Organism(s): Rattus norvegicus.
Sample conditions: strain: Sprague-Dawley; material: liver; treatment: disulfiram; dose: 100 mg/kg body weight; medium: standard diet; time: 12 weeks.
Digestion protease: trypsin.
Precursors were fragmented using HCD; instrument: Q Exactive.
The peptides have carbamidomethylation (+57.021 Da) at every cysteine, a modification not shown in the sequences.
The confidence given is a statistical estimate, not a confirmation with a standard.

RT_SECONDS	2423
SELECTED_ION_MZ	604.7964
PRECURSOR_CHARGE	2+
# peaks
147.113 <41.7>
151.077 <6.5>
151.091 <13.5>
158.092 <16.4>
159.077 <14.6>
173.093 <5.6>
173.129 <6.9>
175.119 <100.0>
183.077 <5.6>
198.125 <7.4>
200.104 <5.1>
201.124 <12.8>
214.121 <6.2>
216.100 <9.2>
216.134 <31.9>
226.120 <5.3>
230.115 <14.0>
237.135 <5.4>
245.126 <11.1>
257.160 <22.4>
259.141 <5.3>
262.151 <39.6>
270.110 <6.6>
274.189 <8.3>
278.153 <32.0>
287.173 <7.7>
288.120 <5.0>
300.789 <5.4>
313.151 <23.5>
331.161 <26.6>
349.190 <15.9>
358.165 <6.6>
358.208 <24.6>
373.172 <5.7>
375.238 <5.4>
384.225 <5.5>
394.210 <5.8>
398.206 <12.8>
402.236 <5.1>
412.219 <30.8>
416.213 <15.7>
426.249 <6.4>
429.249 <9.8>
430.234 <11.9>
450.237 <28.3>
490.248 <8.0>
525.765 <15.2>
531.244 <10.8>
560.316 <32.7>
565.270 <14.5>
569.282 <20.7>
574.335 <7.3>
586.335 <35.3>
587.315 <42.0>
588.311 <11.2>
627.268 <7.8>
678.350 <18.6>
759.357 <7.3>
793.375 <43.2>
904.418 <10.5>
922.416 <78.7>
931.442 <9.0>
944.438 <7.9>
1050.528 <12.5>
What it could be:
1) ASKEDIDTAMK, 99%
Calculated monoisotopic mass: 1207.5755 Da
Precursor error: +2.3 ppm
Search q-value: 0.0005
Residues whose order the peaks leave open: none
Peak labels: y1 147.113, b2 159.077, internal TA 173.093, internal SK-H2O 198.125, internal SK 216.134, internal DTA-H2O 270.110, y2 278.153, b3 287.173, internal DTA 288.120, y6-NH3(2+) 331.161, y3 349.190, internal KED 373.172, b4-H2O 398.206, b4 416.213, y4 450.237, y9(2+) 525.765, b5 531.244, y5 565.270, y10(2+) 569.282, y6 678.350, b7 759.357, y7 793.375, y8-H2O 904.418, y8 922.416, b9 931.442, y9 1050.528